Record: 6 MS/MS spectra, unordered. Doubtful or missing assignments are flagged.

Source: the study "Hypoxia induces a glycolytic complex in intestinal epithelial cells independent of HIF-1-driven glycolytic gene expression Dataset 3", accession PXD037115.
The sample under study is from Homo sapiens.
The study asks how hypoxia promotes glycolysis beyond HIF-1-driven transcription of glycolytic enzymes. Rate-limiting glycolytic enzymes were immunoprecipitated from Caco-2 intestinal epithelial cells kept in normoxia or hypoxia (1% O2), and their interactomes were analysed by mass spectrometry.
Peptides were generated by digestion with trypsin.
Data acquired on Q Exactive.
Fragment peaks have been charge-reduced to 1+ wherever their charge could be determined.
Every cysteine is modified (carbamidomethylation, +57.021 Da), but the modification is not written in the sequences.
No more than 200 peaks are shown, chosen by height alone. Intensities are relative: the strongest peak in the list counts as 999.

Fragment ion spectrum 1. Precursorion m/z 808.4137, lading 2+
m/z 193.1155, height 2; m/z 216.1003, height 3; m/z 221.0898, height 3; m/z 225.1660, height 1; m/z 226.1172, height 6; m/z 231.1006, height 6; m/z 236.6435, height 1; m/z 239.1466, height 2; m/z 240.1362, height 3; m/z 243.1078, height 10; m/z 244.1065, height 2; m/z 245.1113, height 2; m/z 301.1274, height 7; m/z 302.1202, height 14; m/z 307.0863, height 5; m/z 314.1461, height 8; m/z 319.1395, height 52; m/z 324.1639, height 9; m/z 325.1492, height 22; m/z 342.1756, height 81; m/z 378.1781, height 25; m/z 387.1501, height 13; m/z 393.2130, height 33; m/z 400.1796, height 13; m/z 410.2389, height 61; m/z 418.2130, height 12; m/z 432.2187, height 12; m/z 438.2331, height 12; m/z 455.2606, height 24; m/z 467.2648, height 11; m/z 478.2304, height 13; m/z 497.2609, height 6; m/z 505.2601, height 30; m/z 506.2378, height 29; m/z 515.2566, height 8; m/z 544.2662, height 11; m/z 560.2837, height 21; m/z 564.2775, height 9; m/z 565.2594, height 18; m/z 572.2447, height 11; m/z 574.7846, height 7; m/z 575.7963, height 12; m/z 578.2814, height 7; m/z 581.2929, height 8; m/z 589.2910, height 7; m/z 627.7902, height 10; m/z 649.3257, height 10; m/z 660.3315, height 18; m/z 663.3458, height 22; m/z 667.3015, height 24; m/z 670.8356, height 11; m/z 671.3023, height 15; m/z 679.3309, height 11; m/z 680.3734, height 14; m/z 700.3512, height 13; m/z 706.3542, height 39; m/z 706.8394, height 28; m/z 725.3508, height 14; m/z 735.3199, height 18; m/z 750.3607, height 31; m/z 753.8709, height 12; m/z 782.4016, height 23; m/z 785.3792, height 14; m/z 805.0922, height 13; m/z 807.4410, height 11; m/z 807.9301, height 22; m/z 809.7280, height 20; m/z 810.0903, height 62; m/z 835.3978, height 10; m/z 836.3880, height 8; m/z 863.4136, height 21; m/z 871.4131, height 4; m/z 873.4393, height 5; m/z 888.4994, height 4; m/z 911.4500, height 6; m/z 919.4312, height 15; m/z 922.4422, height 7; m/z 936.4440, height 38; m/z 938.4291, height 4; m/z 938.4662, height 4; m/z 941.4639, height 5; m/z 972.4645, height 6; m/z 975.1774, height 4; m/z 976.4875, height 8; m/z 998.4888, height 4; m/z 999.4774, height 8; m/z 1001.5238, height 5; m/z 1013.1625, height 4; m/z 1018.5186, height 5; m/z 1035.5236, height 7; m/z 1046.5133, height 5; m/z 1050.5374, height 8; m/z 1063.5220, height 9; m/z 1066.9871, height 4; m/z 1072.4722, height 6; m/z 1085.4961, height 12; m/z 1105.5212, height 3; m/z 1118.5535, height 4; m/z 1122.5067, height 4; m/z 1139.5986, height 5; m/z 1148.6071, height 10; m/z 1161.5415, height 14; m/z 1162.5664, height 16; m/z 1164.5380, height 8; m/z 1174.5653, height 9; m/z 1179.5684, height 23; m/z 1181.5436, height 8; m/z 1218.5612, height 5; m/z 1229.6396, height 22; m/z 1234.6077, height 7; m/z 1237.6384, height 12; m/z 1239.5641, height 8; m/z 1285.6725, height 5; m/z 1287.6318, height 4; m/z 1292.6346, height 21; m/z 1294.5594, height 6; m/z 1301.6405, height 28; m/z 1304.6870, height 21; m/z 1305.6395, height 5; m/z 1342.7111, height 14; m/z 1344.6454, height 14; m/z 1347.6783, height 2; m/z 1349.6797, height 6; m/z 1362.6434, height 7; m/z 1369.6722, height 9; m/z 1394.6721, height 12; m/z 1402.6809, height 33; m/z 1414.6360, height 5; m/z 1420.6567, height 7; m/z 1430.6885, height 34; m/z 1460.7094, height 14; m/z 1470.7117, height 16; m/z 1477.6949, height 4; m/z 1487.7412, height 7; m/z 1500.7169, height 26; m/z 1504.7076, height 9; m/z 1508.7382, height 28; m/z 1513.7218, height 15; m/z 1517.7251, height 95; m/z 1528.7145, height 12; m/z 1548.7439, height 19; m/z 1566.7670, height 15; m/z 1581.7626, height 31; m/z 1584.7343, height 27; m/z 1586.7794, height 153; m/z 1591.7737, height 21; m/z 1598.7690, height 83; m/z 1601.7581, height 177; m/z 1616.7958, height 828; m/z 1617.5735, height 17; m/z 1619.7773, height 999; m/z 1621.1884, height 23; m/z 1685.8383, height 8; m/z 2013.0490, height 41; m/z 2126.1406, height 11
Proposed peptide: VNQIGS(-h2o)VTESLQACK (low)
Neutral mass: 1614.813 Da
Marked peaks: 378.1781 (y3), 506.2378 (y4), 706.3542 (y6), 835.3978 (y7), 936.4440 (y8), 1035.5236 (y9), 1161.5415 (y11), 1402.6809 (y13), 342.1756 (b3), 455.2606 (b4), 680.3734 (b7), 750.3607 (y14-NH3++), 324.1639 (b3-H2O), 325.1492 (b3-NH3), 438.2331 (b4-NH3), 564.2775 (b6-NH3), 663.3458 (b7-NH3), 1292.6346 (b13-NH3)

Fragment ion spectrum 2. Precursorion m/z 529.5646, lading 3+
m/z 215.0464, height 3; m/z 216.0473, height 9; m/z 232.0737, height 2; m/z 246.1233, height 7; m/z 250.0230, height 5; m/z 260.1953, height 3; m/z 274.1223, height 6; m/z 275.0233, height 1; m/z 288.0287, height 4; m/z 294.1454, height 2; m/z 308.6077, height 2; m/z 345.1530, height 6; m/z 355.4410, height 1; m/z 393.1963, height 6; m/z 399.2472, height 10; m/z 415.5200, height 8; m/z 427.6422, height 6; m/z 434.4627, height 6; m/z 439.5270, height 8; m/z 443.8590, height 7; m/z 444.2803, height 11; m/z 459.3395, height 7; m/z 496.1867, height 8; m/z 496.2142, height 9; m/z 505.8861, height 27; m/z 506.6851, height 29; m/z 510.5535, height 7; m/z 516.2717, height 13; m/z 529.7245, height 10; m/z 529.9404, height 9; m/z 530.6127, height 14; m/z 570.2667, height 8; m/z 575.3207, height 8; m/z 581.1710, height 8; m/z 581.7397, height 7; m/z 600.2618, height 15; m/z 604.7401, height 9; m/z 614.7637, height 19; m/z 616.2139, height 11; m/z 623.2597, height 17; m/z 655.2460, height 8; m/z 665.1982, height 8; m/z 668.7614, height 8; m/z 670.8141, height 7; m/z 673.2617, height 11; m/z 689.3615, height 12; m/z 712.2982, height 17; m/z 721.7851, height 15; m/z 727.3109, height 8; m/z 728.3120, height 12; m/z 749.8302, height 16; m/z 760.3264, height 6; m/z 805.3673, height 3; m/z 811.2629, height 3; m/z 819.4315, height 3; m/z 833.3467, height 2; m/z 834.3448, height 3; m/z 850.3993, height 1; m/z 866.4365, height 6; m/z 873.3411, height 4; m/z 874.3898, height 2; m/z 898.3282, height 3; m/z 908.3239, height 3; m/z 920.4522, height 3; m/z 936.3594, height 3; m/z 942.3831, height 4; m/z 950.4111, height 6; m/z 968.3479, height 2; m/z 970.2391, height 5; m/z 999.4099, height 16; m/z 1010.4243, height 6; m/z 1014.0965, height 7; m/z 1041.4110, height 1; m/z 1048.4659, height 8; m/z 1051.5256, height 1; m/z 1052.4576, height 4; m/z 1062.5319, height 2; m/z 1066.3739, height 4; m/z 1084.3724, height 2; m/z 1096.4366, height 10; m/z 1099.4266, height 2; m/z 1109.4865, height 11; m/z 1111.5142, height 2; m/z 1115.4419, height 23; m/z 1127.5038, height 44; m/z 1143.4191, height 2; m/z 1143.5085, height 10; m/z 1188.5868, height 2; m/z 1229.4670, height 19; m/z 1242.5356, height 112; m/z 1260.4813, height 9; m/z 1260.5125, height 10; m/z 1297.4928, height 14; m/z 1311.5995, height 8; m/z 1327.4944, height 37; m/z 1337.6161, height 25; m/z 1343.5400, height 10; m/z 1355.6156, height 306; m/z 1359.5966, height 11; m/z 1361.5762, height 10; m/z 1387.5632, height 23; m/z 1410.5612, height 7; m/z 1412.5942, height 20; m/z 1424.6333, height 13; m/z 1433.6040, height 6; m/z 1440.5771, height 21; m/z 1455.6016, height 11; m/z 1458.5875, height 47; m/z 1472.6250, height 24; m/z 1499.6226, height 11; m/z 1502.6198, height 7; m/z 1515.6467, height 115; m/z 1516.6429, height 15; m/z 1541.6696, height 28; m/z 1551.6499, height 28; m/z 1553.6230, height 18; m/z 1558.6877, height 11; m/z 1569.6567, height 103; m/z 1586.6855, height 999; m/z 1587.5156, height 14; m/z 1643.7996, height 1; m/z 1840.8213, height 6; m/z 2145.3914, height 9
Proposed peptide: ACLDTAVENMPSLK with a calcium ion in place of two protons (+37.947 Da) (unlocalised) (high)
Protein match: Fatty acid synthase (FASN, P49327); Organism: Homo sapiens; Neutral mass: 1585.672 Da
Marked peaks: 260.1953 (y2), 444.2803 (y4), 575.3207 (y5), 689.3615 (y6), 1127.5038 (y10), 1242.5356 (y11), 1355.6156 (y12), 1515.6467 (y13), 505.8861 (y13+++), 232.0737 (b2), 898.3282 (b8), 1143.4191 (b10), 1327.4944 (b12), 1440.5771 (b13), 1109.4865 (y10-H2O), 1337.6161 (y12-H2O), 1586.6855 (precursor), 1516.6429 (y13 isotope)

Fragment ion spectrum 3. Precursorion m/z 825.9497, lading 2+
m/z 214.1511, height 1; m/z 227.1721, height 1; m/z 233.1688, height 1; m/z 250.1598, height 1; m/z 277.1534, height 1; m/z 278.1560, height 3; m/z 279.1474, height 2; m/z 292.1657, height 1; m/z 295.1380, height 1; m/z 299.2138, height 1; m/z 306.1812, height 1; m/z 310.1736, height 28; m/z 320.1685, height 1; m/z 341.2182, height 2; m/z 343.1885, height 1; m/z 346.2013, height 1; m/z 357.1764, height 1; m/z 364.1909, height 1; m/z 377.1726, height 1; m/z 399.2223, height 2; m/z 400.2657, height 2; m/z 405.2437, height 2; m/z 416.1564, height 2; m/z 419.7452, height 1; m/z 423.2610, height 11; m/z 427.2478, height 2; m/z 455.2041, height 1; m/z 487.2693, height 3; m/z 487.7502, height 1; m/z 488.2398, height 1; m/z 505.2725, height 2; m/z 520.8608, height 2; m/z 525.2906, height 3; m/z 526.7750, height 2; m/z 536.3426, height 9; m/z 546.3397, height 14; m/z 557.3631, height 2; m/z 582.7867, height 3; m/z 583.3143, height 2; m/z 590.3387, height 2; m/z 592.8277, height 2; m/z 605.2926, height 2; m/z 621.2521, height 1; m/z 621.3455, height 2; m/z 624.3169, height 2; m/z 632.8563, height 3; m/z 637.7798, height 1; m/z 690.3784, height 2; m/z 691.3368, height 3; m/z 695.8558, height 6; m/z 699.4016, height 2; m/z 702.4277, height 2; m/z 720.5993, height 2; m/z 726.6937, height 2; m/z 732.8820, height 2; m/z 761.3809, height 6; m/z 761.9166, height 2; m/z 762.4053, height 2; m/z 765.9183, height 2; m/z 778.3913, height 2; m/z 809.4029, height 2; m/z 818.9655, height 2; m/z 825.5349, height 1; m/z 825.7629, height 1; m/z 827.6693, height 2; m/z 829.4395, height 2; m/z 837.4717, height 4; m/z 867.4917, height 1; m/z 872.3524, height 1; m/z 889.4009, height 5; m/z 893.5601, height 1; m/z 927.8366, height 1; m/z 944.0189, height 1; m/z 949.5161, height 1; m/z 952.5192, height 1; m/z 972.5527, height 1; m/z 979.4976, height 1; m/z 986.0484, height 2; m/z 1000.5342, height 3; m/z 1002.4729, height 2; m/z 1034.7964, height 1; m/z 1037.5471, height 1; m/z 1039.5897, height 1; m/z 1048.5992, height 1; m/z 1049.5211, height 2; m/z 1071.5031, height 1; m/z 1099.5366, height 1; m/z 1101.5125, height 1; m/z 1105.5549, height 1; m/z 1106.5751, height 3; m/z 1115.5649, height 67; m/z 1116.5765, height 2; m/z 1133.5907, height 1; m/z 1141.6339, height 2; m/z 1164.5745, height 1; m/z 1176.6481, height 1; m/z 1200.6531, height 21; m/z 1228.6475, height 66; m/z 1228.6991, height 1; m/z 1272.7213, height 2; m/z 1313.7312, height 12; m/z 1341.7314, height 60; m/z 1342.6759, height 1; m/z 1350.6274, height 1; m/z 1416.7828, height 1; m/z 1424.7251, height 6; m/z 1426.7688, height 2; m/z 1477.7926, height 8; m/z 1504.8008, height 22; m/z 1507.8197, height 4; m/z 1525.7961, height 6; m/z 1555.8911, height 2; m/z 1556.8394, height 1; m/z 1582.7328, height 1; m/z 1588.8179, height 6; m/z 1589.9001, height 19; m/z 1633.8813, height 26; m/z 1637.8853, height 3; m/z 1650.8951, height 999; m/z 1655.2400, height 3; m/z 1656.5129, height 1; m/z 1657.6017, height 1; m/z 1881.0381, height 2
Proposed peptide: LLYRPGHYDILYK (high)
PTMs: none; Chemical formula: C80H119N19O19; Monoisotopic mass: 1649.8930 Da; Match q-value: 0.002; Protein match: Ubiquitin thioesterase OTUB1 (OTUB1, Q96FW1); Organism: Homo sapiens; Neutral mass: 1649.885 Da; Termini: one end was not made by the enzyme; Order not fixed by the main ion series: Y3-R4, P5-H7
Marked peaks: 310.1736 (y2), 423.2610 (y3), 536.3426 (y4), 1424.7251 (y11), 227.1721 (b2), 546.3397 (b4), 837.4717 (b7), 1000.5342 (b8), 1115.5649 (b9), 1228.6475 (b10), 1341.7314 (b11), 1504.8008 (b12), 292.1657 (y2-H2O), 1200.6531 (a10), 1313.7312 (a11), 1650.8951 (precursor), 1116.5765 (b9 isotope)

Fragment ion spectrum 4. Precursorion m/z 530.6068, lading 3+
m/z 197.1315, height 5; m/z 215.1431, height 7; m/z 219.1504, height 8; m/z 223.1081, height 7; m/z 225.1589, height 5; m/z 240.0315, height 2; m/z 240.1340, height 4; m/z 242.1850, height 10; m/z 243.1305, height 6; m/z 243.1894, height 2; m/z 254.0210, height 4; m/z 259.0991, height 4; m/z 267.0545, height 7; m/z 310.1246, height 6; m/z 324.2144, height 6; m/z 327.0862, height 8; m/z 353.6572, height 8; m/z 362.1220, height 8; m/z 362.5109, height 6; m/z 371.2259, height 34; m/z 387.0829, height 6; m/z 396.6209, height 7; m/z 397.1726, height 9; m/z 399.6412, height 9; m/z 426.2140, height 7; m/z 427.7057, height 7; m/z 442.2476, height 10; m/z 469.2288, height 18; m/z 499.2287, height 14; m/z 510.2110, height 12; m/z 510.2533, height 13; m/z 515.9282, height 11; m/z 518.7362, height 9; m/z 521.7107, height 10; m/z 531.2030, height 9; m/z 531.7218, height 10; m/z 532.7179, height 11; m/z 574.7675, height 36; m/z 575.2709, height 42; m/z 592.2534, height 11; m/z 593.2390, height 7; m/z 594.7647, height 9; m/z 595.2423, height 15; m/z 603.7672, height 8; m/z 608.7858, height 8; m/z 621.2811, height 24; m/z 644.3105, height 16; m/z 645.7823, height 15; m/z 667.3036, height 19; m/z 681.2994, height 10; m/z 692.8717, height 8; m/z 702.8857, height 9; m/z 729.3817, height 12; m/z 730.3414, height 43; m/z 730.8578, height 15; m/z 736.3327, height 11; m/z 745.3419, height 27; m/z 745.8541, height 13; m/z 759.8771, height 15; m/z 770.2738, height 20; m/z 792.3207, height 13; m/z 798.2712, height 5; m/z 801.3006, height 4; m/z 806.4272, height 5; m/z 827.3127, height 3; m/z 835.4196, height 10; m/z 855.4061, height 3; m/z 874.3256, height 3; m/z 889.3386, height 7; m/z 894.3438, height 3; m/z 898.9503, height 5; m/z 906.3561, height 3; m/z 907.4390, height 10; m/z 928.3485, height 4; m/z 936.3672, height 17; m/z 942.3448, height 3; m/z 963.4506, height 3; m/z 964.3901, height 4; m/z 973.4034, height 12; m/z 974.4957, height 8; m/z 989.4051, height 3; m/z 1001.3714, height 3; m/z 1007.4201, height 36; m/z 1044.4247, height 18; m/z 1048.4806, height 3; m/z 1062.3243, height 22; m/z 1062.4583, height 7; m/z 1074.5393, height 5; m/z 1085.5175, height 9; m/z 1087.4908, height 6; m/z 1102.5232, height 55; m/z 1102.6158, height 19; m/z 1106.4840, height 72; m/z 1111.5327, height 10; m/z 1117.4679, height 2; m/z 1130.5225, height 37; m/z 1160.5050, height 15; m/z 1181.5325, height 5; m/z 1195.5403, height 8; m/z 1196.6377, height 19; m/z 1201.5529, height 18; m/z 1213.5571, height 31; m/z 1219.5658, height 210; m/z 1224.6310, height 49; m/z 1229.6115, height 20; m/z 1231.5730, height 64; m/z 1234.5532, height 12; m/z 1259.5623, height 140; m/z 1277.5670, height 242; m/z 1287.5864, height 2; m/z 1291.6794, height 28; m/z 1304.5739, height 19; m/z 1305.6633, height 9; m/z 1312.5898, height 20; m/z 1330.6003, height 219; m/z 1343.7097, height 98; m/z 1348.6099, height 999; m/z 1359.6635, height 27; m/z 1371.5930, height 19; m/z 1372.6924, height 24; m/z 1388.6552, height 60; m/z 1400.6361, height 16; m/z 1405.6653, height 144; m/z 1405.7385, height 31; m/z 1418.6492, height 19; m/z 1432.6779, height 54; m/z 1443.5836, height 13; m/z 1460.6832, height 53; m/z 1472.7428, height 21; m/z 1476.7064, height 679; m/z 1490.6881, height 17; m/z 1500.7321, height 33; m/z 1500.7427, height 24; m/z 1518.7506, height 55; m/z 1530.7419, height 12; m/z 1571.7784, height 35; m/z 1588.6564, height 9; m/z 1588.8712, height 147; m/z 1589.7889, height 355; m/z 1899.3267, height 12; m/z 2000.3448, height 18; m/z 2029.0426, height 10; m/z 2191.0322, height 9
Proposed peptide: LKEIVTNFLAGFEA + a potassium ion in place of a proton (+37.956 Da) (site open) (moderate)
Neutral mass: 1588.799 Da
Marked peaks: 792.3207 (y7), 1007.4201 (y9), 1106.4840 (y10), 1219.5658 (y11), 1348.6099 (y12), 1476.7064 (y13), 242.1850 (b2), 371.2259 (b3), 1500.7427 (b13), 889.3386 (y8-NH3), 989.4051 (y9-H2O), 1201.5529 (y11-H2O), 1330.6003 (y12-H2O), 730.3414 (y13-NH3++), 225.1589 (b2-NH3), 1472.7428 (a13), 1589.7889 (precursor), 243.1305 (internal-EI), 243.1894 (b2 isotope)

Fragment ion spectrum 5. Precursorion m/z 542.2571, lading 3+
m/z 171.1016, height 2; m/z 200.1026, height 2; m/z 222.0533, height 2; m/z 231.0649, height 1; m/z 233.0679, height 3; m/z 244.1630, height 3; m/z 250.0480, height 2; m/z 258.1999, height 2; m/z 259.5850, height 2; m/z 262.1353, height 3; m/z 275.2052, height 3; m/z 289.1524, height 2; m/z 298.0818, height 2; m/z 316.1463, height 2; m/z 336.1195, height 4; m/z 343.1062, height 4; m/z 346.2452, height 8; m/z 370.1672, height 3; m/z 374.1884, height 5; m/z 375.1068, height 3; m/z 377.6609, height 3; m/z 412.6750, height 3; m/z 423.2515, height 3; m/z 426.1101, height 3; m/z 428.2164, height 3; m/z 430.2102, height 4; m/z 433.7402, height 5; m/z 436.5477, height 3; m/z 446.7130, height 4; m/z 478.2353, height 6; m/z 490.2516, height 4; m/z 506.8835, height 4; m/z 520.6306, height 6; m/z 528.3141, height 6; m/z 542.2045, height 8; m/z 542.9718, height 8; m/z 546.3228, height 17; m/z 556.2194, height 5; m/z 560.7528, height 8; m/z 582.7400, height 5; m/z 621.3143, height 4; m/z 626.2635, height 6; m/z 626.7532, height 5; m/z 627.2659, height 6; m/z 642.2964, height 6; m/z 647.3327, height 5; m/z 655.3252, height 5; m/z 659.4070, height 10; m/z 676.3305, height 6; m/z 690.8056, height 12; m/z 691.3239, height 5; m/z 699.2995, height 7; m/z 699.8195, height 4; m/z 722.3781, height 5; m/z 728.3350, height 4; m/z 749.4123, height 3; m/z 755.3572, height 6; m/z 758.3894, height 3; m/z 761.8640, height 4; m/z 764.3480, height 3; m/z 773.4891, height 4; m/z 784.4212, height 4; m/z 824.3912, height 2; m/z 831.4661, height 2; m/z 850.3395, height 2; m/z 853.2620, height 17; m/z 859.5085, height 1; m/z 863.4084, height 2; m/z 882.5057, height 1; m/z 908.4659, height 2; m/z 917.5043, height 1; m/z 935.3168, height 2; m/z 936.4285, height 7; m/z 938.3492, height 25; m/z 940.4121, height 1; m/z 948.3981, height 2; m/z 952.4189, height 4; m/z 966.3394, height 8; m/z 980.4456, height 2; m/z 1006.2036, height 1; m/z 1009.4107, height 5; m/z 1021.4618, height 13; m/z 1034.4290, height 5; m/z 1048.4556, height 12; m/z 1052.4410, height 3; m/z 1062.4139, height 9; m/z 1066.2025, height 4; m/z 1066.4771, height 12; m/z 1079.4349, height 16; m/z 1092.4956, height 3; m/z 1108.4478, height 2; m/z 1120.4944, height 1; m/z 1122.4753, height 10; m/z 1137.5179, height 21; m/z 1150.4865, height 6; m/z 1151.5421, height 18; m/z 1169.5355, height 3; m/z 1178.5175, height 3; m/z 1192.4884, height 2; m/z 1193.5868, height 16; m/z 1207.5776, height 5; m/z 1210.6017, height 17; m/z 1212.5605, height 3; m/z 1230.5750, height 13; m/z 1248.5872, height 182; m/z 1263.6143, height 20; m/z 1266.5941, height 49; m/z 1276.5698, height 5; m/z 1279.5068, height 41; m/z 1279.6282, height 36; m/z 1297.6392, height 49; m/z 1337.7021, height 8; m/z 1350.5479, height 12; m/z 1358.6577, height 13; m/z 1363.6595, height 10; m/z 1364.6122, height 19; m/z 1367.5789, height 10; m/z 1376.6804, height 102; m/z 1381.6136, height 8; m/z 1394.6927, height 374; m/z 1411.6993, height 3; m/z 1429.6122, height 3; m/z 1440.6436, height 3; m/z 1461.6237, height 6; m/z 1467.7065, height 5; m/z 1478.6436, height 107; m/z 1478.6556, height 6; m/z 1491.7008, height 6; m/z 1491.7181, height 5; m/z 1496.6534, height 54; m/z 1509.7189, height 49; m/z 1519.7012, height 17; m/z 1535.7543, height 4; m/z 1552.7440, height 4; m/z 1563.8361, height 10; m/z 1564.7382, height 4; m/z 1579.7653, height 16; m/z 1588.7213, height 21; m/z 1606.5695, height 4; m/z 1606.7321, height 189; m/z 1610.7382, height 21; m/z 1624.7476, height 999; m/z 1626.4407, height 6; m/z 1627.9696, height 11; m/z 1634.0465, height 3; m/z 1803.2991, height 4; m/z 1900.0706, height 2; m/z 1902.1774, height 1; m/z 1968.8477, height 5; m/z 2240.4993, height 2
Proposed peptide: not identified
Neutral mass: 1623.749 Da

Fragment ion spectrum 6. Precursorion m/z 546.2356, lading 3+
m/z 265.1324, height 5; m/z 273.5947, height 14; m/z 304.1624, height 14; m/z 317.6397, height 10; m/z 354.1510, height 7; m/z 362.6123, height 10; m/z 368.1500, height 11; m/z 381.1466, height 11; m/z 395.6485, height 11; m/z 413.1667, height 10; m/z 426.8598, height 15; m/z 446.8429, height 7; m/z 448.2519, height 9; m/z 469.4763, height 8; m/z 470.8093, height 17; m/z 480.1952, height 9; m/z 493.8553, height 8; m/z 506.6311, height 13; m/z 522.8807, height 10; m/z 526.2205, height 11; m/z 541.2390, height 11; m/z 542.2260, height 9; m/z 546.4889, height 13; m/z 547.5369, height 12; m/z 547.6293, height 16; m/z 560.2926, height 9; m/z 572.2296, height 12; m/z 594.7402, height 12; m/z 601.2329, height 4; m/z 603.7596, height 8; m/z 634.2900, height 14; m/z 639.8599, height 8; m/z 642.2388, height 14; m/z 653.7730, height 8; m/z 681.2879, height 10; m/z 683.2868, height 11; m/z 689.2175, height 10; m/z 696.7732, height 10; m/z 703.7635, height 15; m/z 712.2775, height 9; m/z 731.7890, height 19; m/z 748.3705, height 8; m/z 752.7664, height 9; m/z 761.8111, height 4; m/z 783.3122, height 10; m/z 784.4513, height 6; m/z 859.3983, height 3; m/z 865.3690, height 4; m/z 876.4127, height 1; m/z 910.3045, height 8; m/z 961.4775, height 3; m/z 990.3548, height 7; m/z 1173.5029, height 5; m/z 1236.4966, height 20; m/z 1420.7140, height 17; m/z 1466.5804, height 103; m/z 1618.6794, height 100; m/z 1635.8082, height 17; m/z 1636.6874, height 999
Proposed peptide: AVTEQGHELSNEER and a potassium ion in place of a proton (+37.956 Da), position not fixed by the fragments (low)
Neutral mass: 1635.685 Da
Marked peaks: 304.1624 (y2), 634.2900 (y5), 317.6397 (y5++), 526.2205 (y8++), 1236.4966 (y10), 683.2868 (y11++), 1466.5804 (y12), 731.7890 (b13++), 1636.6874 (precursor)